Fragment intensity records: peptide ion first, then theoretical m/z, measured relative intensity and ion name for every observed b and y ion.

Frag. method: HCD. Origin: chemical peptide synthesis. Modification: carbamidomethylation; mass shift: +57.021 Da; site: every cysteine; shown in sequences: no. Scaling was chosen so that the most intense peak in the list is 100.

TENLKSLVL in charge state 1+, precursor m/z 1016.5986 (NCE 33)
mz[231.098] = 45 "b2"
mz[345.140] = 100 "b3"
mz[458.225] = 35 "b4"
mz[559.381] = 12 "y5"
mz[586.320] = 9 "b5"
mz[673.352] = 47 "b6"
mz[786.436] = 15 "b7"
mz[885.504] = 15 "b8"

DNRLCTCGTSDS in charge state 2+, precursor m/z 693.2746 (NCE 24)
mz[106.050] = 13 "y1"
mz[221.077] = 42 "y2"
mz[308.109] = 51 "y3"
mz[386.178] = 29 "b3"
mz[466.178] = 35 "y5"
mz[499.262] = 56 "b4"
mz[539.724] = 56 "b9²⁺"
mz[583.240] = 16 "b10²⁺"
mz[626.209] = 39 "y6"
mz[640.753] = 69 "b11²⁺"
mz[659.293] = 100 "b5"
mz[727.256] = 47 "y7"
mz[760.341] = 69 "b6"
mz[887.287] = 14 "y8"
mz[920.371] = 89 "b7"
mz[977.393] = 42 "b8"
mz[1078.440] = 77 "b9"
mz[1165.472] = 33 "b10"

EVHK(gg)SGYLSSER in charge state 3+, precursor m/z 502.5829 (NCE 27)
mz[175.119] = 3 "y1"
mz[229.118] = 2 "b2"
mz[239.616] = 3 "y4²⁺"
mz[296.158] = 6 "y5²⁺"
mz[304.162] = 2 "y2"
mz[366.177] = 4 "b3"
mz[377.690] = 1 "y6²⁺"
mz[391.194] = 16 "y3"
mz[449.717] = 4 "y8²⁺"
mz[458.220] = 6 "b7²⁺"
mz[478.226] = 100 "y4"
mz[514.762] = 5 "b8²⁺"
mz[570.786] = 3 "y9²⁺"
mz[591.310] = 42 "y5"
mz[608.315] = 1 "b4"
mz[639.315] = 12 "y10²⁺"
mz[688.849] = 1 "y11²⁺"
mz[695.347] = 1 "b5"
mz[752.369] = 2 "b6"
mz[754.373] = 4 "y6"
mz[811.394] = 4 "y7"
mz[898.427] = 5 "y8"
mz[915.432] = 7 "b7"

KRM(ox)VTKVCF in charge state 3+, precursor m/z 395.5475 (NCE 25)
mz[166.086] = 100 "y1"
mz[216.623] = 3 "b3²⁺"
mz[266.157] = 3 "b4²⁺"
mz[285.203] = 3 "b2"
mz[316.681] = 2 "b5²⁺"
mz[326.117] = 28 "y2"
mz[327.668] = 2 "y5²⁺"
mz[380.729] = 10 "b6²⁺"
mz[425.185] = 5 "y3"
mz[430.263] = 21 "b7²⁺"
mz[510.278] = 44 "b8²⁺"
mz[528.770] = 31 "y8²⁺"
mz[553.280] = 18 "y4"
mz[632.355] = 6 "b5"
mz[654.328] = 27 "y5"
mz[753.396] = 6 "y6"
mz[760.450] = 3 "b6"